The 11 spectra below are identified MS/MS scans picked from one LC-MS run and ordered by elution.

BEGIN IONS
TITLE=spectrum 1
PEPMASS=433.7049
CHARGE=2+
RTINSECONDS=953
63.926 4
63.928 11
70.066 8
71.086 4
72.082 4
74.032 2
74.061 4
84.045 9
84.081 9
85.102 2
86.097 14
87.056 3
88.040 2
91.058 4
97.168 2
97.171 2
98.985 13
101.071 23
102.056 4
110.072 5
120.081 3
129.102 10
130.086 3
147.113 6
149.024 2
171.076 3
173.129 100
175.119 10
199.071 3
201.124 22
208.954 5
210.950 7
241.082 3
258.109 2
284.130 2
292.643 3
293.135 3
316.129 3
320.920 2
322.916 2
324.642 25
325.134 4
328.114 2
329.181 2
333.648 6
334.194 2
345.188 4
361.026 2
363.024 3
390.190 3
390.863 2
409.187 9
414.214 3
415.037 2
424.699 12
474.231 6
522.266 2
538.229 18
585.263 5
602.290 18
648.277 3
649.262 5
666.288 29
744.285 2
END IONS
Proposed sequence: SLQESM[Oxidation]R
Probability: 0.99
Bond coverage: 5 of 6; Residues whose order the peaks leave open: S5-M6
Marked peaks: 175.119 y1, 409.187 y3, 538.229 y4, 666.288 y5, 333.648 y5(2+), 390.190 y6(2+), 201.124 b2, 329.181 b3, 345.188 y3-CH4SO, 474.231 y4-CH4SO, 602.290 y5-CH4SO, 648.277 y5-H2O, 649.262 y5-NH3, 324.642 y5-H2O(2+), 325.134 y5-NH3(2+), 173.129 a2, 424.699 parent-H2O(2+), 258.109 internal-QE, 84.045 immonium E-H2O, 86.097 immonium L/I, 101.071 immonium Q, 102.056 immonium E

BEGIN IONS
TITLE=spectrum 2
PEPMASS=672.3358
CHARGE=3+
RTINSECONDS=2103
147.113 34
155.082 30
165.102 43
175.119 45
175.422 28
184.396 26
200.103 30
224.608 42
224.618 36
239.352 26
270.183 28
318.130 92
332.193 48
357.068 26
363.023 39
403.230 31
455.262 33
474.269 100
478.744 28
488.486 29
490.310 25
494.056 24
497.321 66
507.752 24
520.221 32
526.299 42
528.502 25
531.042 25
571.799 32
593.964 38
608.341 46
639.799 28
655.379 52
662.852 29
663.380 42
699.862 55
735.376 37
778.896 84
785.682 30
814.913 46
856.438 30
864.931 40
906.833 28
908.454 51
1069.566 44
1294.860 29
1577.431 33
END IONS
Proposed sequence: GAASTASAQGAGGSASSGAAPPKR
Probability: 0.90
Bond coverage: 8 of 23; Residues whose order the peaks leave open: G1-A3, T5-A6, Q9-A11, G12-A20, P21-K23
Marked peaks: 175.119 y1, 497.321 y4, 571.799 y13(2+), 699.862 y16(2+), 735.376 y17(2+), 778.896 y18(2+), 864.931 y20(2+), 908.454 y21(2+), 200.103 b3

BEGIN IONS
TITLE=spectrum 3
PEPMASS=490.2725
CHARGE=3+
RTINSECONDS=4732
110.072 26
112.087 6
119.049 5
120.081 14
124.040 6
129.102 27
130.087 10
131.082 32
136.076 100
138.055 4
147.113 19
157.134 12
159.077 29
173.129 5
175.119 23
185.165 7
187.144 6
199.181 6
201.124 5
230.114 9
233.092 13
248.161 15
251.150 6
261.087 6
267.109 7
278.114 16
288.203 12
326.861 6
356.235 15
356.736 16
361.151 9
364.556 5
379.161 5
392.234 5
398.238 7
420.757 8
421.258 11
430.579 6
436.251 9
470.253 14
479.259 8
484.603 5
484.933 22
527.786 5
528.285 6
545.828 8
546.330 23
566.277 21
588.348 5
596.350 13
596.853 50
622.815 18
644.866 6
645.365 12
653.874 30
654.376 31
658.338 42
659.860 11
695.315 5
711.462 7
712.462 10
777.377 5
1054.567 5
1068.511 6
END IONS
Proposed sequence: YNTLHEPLGIRR
Probability: 0.90
Bond coverage: 5 of 11; Residues whose order the peaks leave open: Y1-N2, L4-H5, P7-R11
Marked peaks: 175.119 y1, 711.462 y6, 356.235 y6(2+), 420.757 y7(2+), 545.828 y9(2+), 596.350 y10(2+), 278.114 b2, 379.161 b3, 644.866 y11-NH3(2+), 261.087 b2-NH3, 361.151 b3-H2O, 110.072 immonium H, 112.087 immonium R-NH3, 136.076 immonium Y

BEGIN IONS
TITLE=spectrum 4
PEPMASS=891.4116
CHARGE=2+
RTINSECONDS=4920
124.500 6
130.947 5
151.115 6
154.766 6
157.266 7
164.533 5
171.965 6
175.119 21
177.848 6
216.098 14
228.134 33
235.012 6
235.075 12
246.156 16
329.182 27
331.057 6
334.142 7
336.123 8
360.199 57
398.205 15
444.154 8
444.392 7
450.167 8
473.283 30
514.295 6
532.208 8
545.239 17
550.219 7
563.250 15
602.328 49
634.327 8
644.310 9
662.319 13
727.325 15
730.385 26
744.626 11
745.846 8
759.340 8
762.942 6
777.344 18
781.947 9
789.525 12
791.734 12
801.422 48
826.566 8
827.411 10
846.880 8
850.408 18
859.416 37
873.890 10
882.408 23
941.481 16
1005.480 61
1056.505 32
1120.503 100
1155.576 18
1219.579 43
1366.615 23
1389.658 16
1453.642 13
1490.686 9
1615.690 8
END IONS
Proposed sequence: INTSM[Oxidation]VDGM[Oxidation]AQEINAR
Probability: 0.99
Bond coverage: 13 of 15; Residues whose order the peaks leave open: I1-N2, G8-M9
Marked peaks: 175.119 y1, 246.156 y2, 360.199 y3, 473.283 y4, 602.328 y5, 730.385 y6, 801.422 y7, 1005.480 y9, 1120.503 y10, 1219.579 y11, 1366.615 y12, 1453.642 y13, 727.325 y13(2+), 228.134 b2, 329.182 b3, 563.250 b5, 662.319 b6, 777.344 b7, 941.481 y9-CH4SO, 1056.505 y10-CH4SO, 1155.576 y11-CH4SO, 1490.686 y14-CH4SO, 398.205 b4-H2O, 545.239 b5-H2O, 644.310 b6-H2O, 759.340 b7-H2O, 634.327 a6, 859.416 parent-CH4SO(2+), 882.408 parent-H2O(2+), 216.098 internal-NT, 235.075 internal-SM[Oxidation], 334.142 internal-SM[Oxidation]V, 336.123 internal-TSM[Oxidation], 450.167 internal-NTSM[Oxidation]

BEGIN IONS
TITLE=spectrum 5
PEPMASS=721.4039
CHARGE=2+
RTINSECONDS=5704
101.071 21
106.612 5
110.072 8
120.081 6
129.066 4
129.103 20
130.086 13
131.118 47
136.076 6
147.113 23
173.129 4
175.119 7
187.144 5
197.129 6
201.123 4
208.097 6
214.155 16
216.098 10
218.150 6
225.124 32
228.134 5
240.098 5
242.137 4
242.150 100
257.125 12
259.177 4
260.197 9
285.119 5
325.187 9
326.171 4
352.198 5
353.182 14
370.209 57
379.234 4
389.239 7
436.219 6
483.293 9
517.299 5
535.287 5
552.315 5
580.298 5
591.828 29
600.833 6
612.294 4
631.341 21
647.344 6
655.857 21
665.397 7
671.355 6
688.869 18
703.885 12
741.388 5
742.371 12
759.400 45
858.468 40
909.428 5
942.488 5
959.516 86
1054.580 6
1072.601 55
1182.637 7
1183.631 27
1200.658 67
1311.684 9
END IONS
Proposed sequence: LQQLTVQNQELK
Probability: 0.99
Bond coverage: 10 of 11; Residues whose order the peaks leave open: L1-Q2
Marked peaks: 147.113 y1, 260.197 y2, 389.239 y3, 517.299 y4, 631.341 y5, 759.400 y6, 858.468 y7, 959.516 y8, 1072.601 y9, 1200.658 y10, 600.833 y10(2+), 242.150 b2, 370.209 b3, 483.293 b4, 129.103 y1-H2O, 130.086 y1-NH3, 741.388 y6-H2O, 742.371 y6-NH3, 942.488 y8-NH3, 1054.580 y9-H2O, 1183.631 y10-NH3, 591.828 y10-H2O(2+), 1311.684 y11-NH3, 655.857 y11-H2O(2+), 225.124 b2-NH3, 352.198 b3-H2O, 353.182 b3-NH3, 665.397 b6-H2O, 214.155 a2, 173.129 internal-TV-CO, 201.123 internal-TV, 228.134 internal-VQ, 257.125 internal-QQ, 101.071 immonium Q

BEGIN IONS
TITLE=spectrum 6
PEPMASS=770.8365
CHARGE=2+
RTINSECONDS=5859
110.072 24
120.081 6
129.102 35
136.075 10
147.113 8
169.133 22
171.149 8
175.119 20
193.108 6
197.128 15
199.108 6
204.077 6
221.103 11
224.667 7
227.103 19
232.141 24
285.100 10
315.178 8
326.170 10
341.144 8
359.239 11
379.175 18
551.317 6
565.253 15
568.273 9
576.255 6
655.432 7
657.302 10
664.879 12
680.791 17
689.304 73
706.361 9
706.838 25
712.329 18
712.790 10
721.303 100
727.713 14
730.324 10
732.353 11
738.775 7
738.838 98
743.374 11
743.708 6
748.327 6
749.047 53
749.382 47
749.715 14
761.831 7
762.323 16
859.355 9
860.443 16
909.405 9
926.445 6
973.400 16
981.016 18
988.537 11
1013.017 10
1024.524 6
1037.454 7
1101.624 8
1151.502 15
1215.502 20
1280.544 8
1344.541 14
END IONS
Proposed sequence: VPENQNM[Oxidation]FWM[Oxidation]GR
Probability: 0.99
Bond coverage: 10 of 11; Residues whose order the peaks leave open: N4-Q5
Marked peaks: 175.119 y1, 232.141 y2, 379.175 y3, 565.253 y4, 712.329 y5, 859.355 y6, 973.400 y7, 1215.502 y9, 1344.541 y10, 721.303 y11(2+), 197.128 b2, 326.170 b3, 568.273 b5, 315.178 y3-CH4SO, 909.405 y7-CH4SO, 1037.454 y8-CH4SO, 1151.502 y9-CH4SO, 1280.544 y10-CH4SO, 689.304 y11-CH4SO(2+), 712.790 y11-NH3(2+), 169.133 a2, 738.838 parent-CH4SO(2+), 761.831 parent-H2O(2+), 762.323 parent-NH3(2+), 341.144 internal-PEN, 120.081 immonium F

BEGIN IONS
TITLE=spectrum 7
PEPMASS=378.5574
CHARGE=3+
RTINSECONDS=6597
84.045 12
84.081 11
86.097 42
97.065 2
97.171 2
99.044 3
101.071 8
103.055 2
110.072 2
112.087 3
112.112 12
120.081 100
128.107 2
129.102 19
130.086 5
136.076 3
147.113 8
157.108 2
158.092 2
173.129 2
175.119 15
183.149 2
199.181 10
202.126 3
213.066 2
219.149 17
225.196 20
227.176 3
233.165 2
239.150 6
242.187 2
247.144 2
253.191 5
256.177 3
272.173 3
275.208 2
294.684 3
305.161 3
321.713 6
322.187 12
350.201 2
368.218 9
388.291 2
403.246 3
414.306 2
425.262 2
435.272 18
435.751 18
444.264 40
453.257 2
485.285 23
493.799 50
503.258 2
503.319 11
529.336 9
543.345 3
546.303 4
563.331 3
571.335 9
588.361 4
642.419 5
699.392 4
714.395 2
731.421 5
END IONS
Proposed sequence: FVRPAQLFR
Probability: 0.99
Bond coverage: 7 of 8; Residues whose order the peaks leave open: P4-A5
Marked peaks: 175.119 y1, 322.187 y2, 435.272 y3, 563.331 y4, 731.421 y6, 444.264 y7(2+), 493.799 y8(2+), 247.144 b2, 403.246 b3, 202.126 b3(2+), 571.335 b5, 699.392 b6, 350.201 b6(2+), 157.108 y1-H2O, 158.092 y1-NH3, 305.161 y2-NH3, 546.303 y4-NH3, 714.395 y6-NH3, 435.751 y7-NH3(2+), 485.285 y8-NH3(2+), 219.149 a2, 543.345 a5, 256.177 internal-VR, 453.257 internal-RPAQ, 84.045 immonium Q-NH3, 86.097 immonium L/I, 101.071 immonium Q, 112.087 immonium R-NH3, 120.081 immonium F

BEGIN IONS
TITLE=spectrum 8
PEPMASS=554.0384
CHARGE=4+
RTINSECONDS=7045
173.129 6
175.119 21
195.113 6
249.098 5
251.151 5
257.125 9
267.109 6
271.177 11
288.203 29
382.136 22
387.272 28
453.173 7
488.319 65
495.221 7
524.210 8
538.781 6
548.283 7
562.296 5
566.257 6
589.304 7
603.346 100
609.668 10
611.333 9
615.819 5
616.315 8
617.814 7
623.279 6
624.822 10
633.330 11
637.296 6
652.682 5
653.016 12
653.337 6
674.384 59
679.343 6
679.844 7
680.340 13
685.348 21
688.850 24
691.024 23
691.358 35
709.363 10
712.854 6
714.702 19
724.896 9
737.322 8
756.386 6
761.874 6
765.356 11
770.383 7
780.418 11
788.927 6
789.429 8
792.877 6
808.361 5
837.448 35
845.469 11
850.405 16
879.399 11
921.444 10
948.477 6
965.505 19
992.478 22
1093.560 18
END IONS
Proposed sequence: AADEHLQNLKQQYADTVLR
Probability: 0.99
Bond coverage: 18 of 18; Residues whose order the peaks leave open: none
Marked peaks: 175.119 y1, 288.203 y2, 387.272 y3, 488.319 y4, 603.346 y5, 674.384 y6, 837.448 y7, 965.505 y8, 1093.560 y9, 611.333 y10(2+), 724.896 y12(2+), 788.927 y13(2+), 845.469 y14(2+), 609.668 y15(3+), 652.682 y16(3+), 691.024 y17(3+), 714.702 y18(3+), 524.210 b5, 637.296 b6, 765.356 b7, 879.399 b8, 992.478 b9, 624.822 b11(2+), 688.850 b12(2+), 770.383 b13(2+), 680.340 b18(3+), 271.177 y2-NH3, 948.477 y8-NH3, 780.418 y13-NH3(2+), 615.819 b11-H2O(2+), 679.844 b12-H2O(2+), 761.874 b13-NH3(2+), 249.098 internal-EH-H2O, 251.151 internal-HL, 257.125 internal-QQ, 267.109 internal-EH, 382.136 internal-DEH, 453.173 internal-ADEH, 495.221 internal-DEHL, 548.283 internal-KQQY, 653.016 y16(3+) M+1, 691.358 y17(3+) M+1, 789.429 y13(2+) M+1

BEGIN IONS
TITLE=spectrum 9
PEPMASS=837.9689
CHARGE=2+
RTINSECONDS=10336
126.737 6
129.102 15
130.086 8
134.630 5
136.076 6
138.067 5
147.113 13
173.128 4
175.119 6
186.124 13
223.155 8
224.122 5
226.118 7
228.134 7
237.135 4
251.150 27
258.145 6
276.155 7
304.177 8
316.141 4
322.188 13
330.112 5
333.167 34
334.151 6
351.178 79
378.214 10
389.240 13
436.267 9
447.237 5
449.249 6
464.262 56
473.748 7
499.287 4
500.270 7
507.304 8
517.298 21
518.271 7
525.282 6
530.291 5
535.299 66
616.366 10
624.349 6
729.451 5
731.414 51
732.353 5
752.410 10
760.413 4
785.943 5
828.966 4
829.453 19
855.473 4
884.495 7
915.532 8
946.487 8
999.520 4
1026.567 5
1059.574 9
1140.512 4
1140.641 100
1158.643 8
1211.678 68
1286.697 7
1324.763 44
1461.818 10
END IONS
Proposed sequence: NVHLAPQWLVQLEK
Probability: 0.99
Bond coverage: 11 of 13; Residues whose order the peaks leave open: N1-V2, P6-Q7
Marked peaks: 147.113 y1, 276.155 y2, 389.240 y3, 517.298 y4, 616.366 y5, 729.451 y6, 915.532 y7, 1140.641 y9, 1211.678 y10, 1324.763 y11, 1461.818 y12, 731.414 y12(2+), 351.178 b3, 464.262 b4, 535.299 b5, 760.413 b7, 946.487 b8, 473.748 b8(2+), 1059.574 b9, 530.291 b9(2+), 1158.643 b10, 1286.697 b11, 129.102 y1-H2O, 130.086 y1-NH3, 258.145 y2-H2O, 499.287 y4-H2O, 500.270 y4-NH3, 1026.567 y8-NH3, 333.167 b3-H2O, 334.151 b3-NH3, 447.237 b4-NH3, 518.271 b5-NH3, 186.124 a2, 436.267 a4, 507.304 a5, 828.966 parent-H2O(2+), 829.453 parent-NH3(2+), 223.155 internal-HL-CO, 226.118 internal-PQ, 228.134 internal-VQ, 237.135 internal-VH, 251.150 internal-HL, 322.188 internal-HLA, 525.282 internal-PQWL, 624.349 internal-PQWLV, 752.410 internal-PQWLVQ

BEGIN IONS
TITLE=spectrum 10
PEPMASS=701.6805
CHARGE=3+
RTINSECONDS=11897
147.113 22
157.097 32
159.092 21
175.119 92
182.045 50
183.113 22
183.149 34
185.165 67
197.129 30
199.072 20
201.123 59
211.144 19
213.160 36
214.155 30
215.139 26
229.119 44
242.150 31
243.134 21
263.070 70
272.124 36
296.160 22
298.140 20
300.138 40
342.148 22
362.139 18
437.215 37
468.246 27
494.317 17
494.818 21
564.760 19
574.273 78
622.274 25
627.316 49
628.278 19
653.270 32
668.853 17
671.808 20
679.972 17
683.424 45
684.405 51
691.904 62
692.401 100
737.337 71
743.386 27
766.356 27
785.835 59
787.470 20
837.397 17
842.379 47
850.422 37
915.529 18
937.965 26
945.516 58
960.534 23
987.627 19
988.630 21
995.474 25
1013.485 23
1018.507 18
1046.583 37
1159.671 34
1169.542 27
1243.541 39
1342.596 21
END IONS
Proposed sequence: LDSPATLHVAFNALSC[Nethylmaleimide]YR
Probability: 0.90
Bond coverage: 7 of 17; Residues whose order the peaks leave open: S3-V9, A10-N12, S15-Y17
Marked peaks: 175.119 y1, 653.270 y4, 766.356 y5, 837.397 y6, 1169.542 y9, 937.965 y16(2+), 995.474 y17(2+), 229.119 b2, 298.140 b3-H2O, 201.123 a2

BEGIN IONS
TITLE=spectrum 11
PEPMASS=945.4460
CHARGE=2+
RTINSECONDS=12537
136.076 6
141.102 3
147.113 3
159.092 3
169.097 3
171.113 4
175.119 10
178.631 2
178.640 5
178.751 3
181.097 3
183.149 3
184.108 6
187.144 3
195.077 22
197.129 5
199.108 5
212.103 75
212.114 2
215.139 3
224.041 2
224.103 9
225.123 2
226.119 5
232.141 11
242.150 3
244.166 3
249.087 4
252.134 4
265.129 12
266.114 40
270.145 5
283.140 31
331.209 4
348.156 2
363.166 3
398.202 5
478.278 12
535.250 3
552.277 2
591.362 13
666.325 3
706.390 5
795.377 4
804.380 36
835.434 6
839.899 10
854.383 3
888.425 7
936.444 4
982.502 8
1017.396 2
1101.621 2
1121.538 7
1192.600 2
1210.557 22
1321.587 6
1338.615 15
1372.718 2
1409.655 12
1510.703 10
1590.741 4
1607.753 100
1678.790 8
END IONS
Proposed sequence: NPAPTAQC[Nethylmaleimide]FEDIFVGR
Probability: 0.99
Bond coverage: 15 of 15; Residues whose order the peaks leave open: none
Marked peaks: 175.119 y1, 232.141 y2, 331.209 y3, 478.278 y4, 591.362 y5, 706.390 y6, 835.434 y7, 982.502 y8, 1210.557 y9, 1338.615 y10, 1409.655 y11, 1510.703 y12, 1607.753 y13, 804.380 y13(2+), 1678.790 y14, 839.899 y14(2+), 888.425 y15(2+), 212.103 b2, 283.140 b3, 552.277 b6, 1321.587 y10-NH3, 1590.741 y13-NH3, 795.377 y13-H2O(2+), 195.077 b2-NH3, 265.129 b3-H2O, 266.114 b3-NH3, 363.166 b4-NH3, 535.250 b6-NH3, 184.108 a2, 936.444 parent-H2O(2+), 141.102 internal-PA-CO, 169.097 internal-PA, 171.113 internal-PT-CO, 181.097 internal-PT-H2O, 199.108 internal-PT, 252.134 internal-APT-H2O, 270.145 internal-APT, 398.202 internal-PTAQ

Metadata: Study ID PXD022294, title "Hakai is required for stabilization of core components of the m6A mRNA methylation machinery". The specimen is from Drosophila melanogaster. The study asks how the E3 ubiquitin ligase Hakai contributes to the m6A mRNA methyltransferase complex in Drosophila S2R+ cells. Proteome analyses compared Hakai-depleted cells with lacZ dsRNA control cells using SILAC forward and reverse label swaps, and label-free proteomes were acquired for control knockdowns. Recorded for this sample: strain: S2R+; material: cells; genotype: control knockdown (lacZ dsRNA). The protease here was trypsin. These are HCD spectra acquired on Q Exactive Plus.